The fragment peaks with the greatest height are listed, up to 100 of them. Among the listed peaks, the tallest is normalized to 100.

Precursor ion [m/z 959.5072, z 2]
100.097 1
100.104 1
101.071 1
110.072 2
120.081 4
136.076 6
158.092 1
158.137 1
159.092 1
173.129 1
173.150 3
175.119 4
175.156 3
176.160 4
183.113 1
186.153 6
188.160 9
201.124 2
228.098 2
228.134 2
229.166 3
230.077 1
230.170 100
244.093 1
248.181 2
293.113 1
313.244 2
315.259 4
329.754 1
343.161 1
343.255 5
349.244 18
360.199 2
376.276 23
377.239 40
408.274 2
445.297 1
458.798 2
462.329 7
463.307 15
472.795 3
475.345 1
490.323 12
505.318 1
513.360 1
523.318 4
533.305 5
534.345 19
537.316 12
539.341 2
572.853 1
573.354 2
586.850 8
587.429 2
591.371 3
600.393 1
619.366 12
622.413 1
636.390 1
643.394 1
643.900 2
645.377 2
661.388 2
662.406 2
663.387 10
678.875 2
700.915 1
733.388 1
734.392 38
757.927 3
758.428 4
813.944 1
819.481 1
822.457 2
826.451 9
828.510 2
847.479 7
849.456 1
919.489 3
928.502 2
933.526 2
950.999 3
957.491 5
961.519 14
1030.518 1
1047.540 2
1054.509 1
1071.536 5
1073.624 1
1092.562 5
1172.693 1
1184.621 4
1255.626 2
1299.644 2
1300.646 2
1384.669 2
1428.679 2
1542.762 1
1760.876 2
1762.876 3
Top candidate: [+229.1629]-FIEDLNMYEASK[+229.1629]
ID confidence: almost certain, 99%
Chemical formula: C81[13C]8H138N16[15N]2O26S
Monoisotopic mass: 1916.9959 Da
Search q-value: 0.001
Protein: LIM domain-containing protein 1 (Limd1, Q9QXD8)
Protein positions: 14-25
Neutral mass: 1917.000 Da
Residues whose order the peaks leave open: none
Peaks accounted for:
y1: 376.276
y2: 463.307
y3: 534.345
y4: 663.387
y5: 826.451
y6: 957.491
y7: 1071.536
y8: 1184.621
y9: 1299.644
y10: 1428.679
b1: 377.239
b2: 490.323
b3: 619.366
b4: 734.392
b5: 847.479
b6: 961.519
b7: 1092.562
b8: 1255.626
b9: 1384.669
y2-18: 445.297
y4-18: 645.377
y7-17: 1054.509
a1: 349.244
a2: 462.329
a3: 591.371
a5: 819.481
a6: 933.526
precursor-17(2+): 950.999
int. LN: 228.134
int. YE: 293.113
int. DLN: 343.161
imm F: 120.081
imm Y: 136.076
whole tag: 230.170
y9 iso1: 1300.646

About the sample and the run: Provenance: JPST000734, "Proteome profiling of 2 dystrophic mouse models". Sample: Mus musculus. Sample conditions: strain: C57BL/6 background; material: tibialis anterior muscle; health: mixed: healthy and Duchenne muscular dystrophy models; multiplexed genotypes: wild type, mdx, mdx52 (3 mice each); fraction: IEF fraction 26. The digest was prepared with trypsin. The instrument was Q Exactive, and the fragmentation method was HCD.